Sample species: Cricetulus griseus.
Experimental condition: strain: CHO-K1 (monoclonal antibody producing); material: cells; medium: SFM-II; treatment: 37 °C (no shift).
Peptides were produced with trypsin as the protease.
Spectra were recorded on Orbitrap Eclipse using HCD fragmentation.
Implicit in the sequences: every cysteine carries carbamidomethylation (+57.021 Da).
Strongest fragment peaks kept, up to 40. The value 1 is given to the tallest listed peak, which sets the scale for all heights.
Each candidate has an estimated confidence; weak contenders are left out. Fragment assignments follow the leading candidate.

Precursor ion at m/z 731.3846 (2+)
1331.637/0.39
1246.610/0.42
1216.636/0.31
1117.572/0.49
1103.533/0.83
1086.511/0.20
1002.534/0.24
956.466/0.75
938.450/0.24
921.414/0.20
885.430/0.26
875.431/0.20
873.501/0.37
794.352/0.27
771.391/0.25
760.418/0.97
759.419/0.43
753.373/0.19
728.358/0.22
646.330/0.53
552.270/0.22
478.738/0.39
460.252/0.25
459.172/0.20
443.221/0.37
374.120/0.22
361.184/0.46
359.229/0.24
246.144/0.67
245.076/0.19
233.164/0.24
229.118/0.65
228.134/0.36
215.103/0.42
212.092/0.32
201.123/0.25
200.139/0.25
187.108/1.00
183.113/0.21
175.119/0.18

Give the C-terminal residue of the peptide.
Leucine or isoleucine (L/I).

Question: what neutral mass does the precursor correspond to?
(m/z − 1.00728) × 2 = 1460.755 Da.

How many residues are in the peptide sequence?
Its length is 13 residues.

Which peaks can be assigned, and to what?
- 246.144: y2
- 359.229: y3
- 229.118: b2
- 771.391: b7
- 885.430: b8
- 443.221: b8 2+
- 956.466: b9
- 478.738: b9 2+
- 1103.533: b10
- 552.270: b10 2+
- 228.134: y2-H2O
- 753.373: b7-H2O
- 938.450: b9-H2O
- 1086.511: b10-NH3
- 201.123: a2

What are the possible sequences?
EVKGDLENAFLNL (0.99)

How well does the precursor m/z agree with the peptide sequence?
The error is +2.4 ppm, given a calculated m/z of 731.3828.

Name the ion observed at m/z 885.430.
m/z 885.430 is assigned as b8, that is, the first 8 residues (EVKGDLEN), charge 1+.

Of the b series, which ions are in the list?
b2, b7, b8, b9 and b10.